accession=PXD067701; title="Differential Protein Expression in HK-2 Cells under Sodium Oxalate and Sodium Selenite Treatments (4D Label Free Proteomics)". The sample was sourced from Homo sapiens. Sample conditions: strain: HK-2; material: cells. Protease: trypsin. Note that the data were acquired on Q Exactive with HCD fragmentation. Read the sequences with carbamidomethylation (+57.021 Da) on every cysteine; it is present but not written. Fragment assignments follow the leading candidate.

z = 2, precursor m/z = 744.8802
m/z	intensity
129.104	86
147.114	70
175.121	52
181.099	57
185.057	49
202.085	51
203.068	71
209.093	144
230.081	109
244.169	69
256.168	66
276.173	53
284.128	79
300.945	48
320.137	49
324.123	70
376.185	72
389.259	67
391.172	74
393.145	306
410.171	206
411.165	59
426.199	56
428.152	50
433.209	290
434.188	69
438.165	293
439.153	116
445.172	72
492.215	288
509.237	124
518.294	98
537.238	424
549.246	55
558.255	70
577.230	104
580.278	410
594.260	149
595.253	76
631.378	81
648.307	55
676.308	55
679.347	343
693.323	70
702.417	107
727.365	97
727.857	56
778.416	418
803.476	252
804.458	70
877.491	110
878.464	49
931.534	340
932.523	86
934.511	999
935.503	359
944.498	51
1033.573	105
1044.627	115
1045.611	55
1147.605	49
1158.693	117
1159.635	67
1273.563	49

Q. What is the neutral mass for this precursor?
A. 1487.746 Da = 2 × (m/z − 1.00728).

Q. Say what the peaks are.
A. {"y1": 147.114, "y3": 376.185, "y4": 433.209, "y5": 580.278, "y6": 679.347, "y7": 778.416, "y8": 877.491, "y9": 934.511, "y10": 1033.573, "y11": 1147.605, "y1-H2O": 129.104, "b2-H2O": 209.093, "b3-H2O": 324.123, "b4-H2O": 438.165, "b4-NH3": 439.153, "b5-H2O": 537.238, "b6-H2O": 594.260, "b7-H2O": 693.323, "int DN-CO": 202.085, "int DN": 230.081, "int VGV": 256.168, "int PDNV": 426.199}

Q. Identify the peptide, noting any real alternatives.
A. EPDNVGVVVFGNDK
Match confidence: 99%
Also possible: none close

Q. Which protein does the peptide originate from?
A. ATP synthase F(1) complex subunit alpha, mitochondrial (ATP5F1A, P25705), residues 110 to 123.

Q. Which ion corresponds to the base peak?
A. m/z 934.511 is due to y9, that is, the last 9 residues (GVVVFGNDK), charge 1+.

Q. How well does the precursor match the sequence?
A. Compared with the calculated m/z (744.8701), the error amounts to +13.6 ppm.

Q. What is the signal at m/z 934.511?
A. The signal at m/z 934.511 is annotated y9: the last 9 residues (GVVVFGNDK), charge 1+.